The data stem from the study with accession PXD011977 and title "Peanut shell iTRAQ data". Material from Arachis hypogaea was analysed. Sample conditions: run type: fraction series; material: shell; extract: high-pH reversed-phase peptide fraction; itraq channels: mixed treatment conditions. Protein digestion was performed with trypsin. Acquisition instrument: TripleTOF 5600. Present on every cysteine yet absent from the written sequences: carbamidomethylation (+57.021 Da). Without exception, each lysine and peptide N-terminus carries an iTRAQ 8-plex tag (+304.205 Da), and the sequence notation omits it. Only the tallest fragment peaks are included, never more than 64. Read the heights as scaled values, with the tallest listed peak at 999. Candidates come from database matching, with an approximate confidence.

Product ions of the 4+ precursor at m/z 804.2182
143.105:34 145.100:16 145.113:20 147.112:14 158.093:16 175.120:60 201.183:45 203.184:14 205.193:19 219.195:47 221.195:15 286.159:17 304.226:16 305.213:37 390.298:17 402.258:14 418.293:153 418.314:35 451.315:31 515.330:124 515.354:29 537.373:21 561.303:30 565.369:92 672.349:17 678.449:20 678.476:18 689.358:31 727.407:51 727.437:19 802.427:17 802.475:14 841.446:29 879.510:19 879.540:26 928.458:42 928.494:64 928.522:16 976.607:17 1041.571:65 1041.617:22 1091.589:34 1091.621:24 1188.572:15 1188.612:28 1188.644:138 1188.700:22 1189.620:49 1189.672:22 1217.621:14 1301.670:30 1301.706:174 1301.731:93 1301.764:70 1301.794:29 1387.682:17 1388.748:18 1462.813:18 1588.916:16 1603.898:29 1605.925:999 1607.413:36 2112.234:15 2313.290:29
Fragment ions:
y1-NH3 158.093
y1 175.120
intact tag 305.213
y5 561.303
y6 689.358
y7 802.427
y11 1217.621
prec++ 1607.413
b10 2112.234
b12 2313.290
First choice: KEEVKVEIEDNSVLQISGER (0.90)
Modified residues: only the fixed ones
Calculated mass: 3212.8020 Da
Mass error: +12.9 ppm
Share of listed intensity explained: 9%
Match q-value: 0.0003
Neutral mass: 3212.844 Da
Order not fixed by the main ion series: K1-E9, N11-S12, I16-E19